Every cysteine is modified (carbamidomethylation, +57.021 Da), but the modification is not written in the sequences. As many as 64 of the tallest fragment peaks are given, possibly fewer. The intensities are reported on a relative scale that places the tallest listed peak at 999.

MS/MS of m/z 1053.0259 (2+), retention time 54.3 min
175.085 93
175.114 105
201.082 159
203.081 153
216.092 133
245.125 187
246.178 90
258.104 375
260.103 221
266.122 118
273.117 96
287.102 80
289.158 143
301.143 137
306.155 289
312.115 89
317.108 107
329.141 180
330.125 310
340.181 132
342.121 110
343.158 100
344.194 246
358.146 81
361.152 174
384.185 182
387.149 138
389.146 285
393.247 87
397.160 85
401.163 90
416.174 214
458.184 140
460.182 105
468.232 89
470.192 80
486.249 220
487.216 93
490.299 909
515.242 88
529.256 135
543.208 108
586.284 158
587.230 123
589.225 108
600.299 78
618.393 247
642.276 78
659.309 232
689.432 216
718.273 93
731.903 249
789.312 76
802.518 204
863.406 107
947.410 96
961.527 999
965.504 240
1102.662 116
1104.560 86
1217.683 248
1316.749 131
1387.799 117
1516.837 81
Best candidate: MAGEAEEAVDSNVLAKPFVK [very strong]
Chemical formula: C92H149N23O31S
Calculated monoisotopic mass: 2104.0511 Da
Precursor error: -6.6 ppm
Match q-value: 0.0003
Protein: Internal virion protein (gp36, A9J7C3)
Measured neutral mass: 2104.037 Da
Identified fragments: y2 = 246.178 | y3 = 393.247 | y4 = 490.299 | y5 = 618.393 | y6 = 689.432 | y7 = 802.518 | y10 = 1102.662 | y11 = 1217.683 | y12 = 1316.749 | y13 = 1387.799 | y14 = 1516.837 | b2 = 203.081 | b3 = 260.103 | b4 = 389.146 | b5 = 460.182 | b6 = 589.225 | b7 = 718.273 | b8 = 789.312 | a4 = 361.152 | internal-EAE-H2O = 312.115 | internal-DSN = 317.108 | internal-AGEA = 329.141 | internal-EAE = 330.125 | internal-PFV = 344.194 | internal-GEAE = 387.149 | internal-AEEA = 401.163 | internal-VDSN = 416.174

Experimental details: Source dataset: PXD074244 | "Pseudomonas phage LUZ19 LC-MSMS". This sample is of Pseudomonas phage LUZ19 origin. Cleavage enzyme: trypsin. Mass spectrometer: impact II.